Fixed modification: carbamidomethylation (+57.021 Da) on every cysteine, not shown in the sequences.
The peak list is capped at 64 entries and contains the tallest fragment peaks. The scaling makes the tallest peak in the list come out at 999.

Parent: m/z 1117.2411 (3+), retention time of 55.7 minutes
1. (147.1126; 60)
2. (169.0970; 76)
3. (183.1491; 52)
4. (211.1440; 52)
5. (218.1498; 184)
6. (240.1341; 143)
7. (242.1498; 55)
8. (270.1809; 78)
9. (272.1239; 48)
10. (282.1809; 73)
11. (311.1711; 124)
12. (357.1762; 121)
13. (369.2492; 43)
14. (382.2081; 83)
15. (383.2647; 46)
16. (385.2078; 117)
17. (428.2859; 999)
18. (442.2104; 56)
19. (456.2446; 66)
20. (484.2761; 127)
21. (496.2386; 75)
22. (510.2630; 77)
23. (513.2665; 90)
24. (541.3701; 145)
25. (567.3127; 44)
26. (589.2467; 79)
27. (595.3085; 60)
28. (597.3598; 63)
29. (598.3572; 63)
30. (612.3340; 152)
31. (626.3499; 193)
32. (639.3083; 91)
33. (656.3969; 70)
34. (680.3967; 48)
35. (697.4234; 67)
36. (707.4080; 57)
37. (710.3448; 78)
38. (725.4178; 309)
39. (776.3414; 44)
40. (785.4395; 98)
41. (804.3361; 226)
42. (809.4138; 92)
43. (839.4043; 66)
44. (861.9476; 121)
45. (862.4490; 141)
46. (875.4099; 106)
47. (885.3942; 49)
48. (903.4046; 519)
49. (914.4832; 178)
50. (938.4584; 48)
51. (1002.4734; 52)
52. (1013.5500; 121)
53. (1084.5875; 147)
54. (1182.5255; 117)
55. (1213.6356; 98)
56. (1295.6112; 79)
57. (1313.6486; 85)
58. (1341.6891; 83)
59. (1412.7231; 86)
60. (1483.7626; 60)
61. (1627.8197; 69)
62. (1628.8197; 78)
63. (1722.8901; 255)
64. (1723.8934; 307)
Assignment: IQDVGLVPMGGVM(ox)SGAVPAAAAQEAVEEDIPIAK
Estimated confidence: 60%
Not ruled out: IQDVGLVPM(ox)GGVMSGAVPAAAAQEAVEEDIPIAK, probability 40%
Protein: Large ribosomal subunit protein bL12m (MRPL12, P52815)
Residues: 92-125
Species: Homo sapiens
Neutral mass: 3348.701 Da
Ion assignments, taking the likeliest candidate:
y1 147.1126
y2 218.1498
y4 428.2859
y5 541.3701
y6 656.3969
y7 785.4395
y8 914.4832
y9 1013.5500
y10 1084.5875
y11 1213.6356
y12 1341.6891
y13 1412.7231
y14 1483.7626
y17 1722.8901
y17²⁺ 861.9476
b2 242.1498
b3 357.1762
b4 456.2446
b5 513.2665
b6 626.3499
b7 725.4178
b13 1313.6486
b17 1627.8197
b5-NH3 496.2386
b7-H2O 707.4080
a6 598.3572
a7 697.4234
internal PA 169.0970
internal IP-CO 183.1491
internal IP 211.1440
internal PAA 240.1341
internal VGL 270.1809
internal DVG 272.1239
internal PIA 282.1809
internal PAAA 311.1711
internal VGLV 369.2492
internal PAAAA 382.2081
internal DVGL 385.2078
internal PMGGV 442.2104
internal PAAAAQ 510.2630
internal PMGGVM(ox) 589.2467
y17²⁺+i 862.4490
b17+i 1628.8197
y17+i 1723.8934

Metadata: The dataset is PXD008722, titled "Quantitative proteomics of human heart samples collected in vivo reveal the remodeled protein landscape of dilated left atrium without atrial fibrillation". Source species: Homo sapiens. Peptides were generated by digestion with trypsin. Instrument: Q Exactive, HCD.